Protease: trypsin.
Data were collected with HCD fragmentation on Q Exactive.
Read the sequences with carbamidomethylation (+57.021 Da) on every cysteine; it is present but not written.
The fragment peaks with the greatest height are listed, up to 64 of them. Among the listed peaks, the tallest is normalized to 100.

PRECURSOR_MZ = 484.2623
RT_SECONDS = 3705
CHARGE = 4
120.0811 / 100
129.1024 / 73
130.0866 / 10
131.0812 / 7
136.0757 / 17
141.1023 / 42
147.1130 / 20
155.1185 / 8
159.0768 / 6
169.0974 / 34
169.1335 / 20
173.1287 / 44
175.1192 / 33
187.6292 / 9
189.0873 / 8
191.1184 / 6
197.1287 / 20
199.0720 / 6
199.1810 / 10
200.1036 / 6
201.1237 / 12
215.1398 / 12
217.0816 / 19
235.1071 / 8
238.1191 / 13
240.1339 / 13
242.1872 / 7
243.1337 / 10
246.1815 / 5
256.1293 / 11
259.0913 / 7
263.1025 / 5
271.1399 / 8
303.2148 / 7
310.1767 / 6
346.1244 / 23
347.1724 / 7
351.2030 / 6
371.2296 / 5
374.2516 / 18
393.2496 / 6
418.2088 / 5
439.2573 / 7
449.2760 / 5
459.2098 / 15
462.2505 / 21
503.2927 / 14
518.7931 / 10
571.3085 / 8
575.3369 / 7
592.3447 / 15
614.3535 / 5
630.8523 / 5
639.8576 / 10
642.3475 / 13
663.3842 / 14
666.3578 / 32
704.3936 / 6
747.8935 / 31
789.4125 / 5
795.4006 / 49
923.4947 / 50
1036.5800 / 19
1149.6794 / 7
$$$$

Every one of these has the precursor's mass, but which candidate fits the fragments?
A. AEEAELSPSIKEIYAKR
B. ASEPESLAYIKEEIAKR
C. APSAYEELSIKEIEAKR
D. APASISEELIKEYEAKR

D: APASISEELIKEYEAKR. Number of matched b and y ions: 4 for A, 7 for B, 8 for C and 16 for D.

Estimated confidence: secure
Peak assignments: y1 (175.1192) | y2 (303.2148) | y3 (374.2516) | y3^2+ (187.6292) | y4 (503.2927) | y5 (666.3578) | y6 (795.4006) | y7 (923.4947) | y7^2+ (462.2505) | y8 (1036.5800) | y8^2+ (518.7931) | y9^2+ (575.3369) | y10^2+ (639.8576) | y12^2+ (747.8935) | b2 (169.0974) | b3 (240.1339) | y10-18^2+ (630.8523) | a2 (141.1023) | internal AS-28 (131.0812) | internal AS (159.0768) | internal SI-28 (173.1287) | internal SE-28 (189.0873) | internal SE-18 (199.0720) | internal SI (201.1237) | internal EL-28 (215.1398) | internal SE (217.0816) | internal PAS-18 (238.1191) | internal IK (242.1872) | internal EL (243.1337) | internal PAS (256.1293) | internal EE (259.0913) | internal SEE (346.1244) | internal IKE (371.2296) | internal ISEE (459.2098) | Imm-Y (136.0757)